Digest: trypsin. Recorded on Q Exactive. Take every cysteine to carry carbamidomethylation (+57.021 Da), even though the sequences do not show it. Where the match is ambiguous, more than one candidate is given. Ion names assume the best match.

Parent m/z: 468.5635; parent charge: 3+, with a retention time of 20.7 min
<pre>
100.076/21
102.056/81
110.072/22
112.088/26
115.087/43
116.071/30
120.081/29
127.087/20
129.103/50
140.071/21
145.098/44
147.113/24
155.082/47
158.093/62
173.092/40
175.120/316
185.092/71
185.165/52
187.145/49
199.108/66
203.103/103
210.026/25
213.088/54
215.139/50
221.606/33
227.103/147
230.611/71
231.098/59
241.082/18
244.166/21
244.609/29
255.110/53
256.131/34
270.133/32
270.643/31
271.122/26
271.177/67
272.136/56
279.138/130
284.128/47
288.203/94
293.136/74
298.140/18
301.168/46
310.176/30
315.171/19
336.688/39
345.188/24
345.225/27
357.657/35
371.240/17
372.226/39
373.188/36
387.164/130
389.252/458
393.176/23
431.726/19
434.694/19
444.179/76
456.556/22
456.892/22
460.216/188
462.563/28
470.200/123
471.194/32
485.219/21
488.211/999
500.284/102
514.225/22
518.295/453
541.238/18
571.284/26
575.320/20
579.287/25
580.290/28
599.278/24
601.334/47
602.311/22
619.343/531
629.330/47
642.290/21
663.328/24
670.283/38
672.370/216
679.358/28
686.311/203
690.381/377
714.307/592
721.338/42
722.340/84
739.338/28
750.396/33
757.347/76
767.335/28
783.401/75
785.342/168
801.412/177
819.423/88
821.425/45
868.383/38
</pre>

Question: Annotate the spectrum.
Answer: 102.056: Imm-E, 112.088: Imm-R-NH3, 145.098: internal-AT-CO, 155.082: internal-AT-H2O, 158.093: y1-NH3, 173.092: internal-AT, 175.120: y1, 187.145: internal-TL-CO, 199.108: internal-TP, 203.103: internal-TE-CO, 213.088: internal-TE-H2O, 215.139: internal-TL, 227.103: internal-PE, 231.098: internal-TE, 244.609: b4^2, 255.110: b2-NH3, 271.177: y2-NH3, 272.136: b2, 284.128: b5-H2O^2, 288.203: y2, 293.136: b5^2, 298.140: internal-PEA, 301.168: y5-H2O^2, 310.176: y5^2, 336.688: y6-H2O^2, 357.657: b6^2, 371.240: y3-H2O, 372.226: y3-NH3, 387.164: b3, 389.252: y3, 393.176: b7^2, 434.694: b8-H2O^2, 460.216: a4, 462.563: precursor-H2O^3, 470.200: b4-H2O, 488.211: b4, 500.284: y4-H2O, 518.295: y4, 601.334: y5-H2O, 602.311: y5-NH3, 619.343: y5, 672.370: y6-H2O, 686.311: a6, 690.381: y6, 714.307: b6, 757.347: a7, 767.335: b7-H2O, 785.342: b7, 801.412: y7-H2O, 819.423: y7, 868.383: b8-H2O

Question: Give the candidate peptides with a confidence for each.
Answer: DRDTPEATETLR
Confidence: firm

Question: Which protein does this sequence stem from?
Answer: enoyl-[acyl-carrier-protein] reductase (FUG_LOCUS613, A0A2H3G8Q0, Gibberella zeae), residues 247 to 258.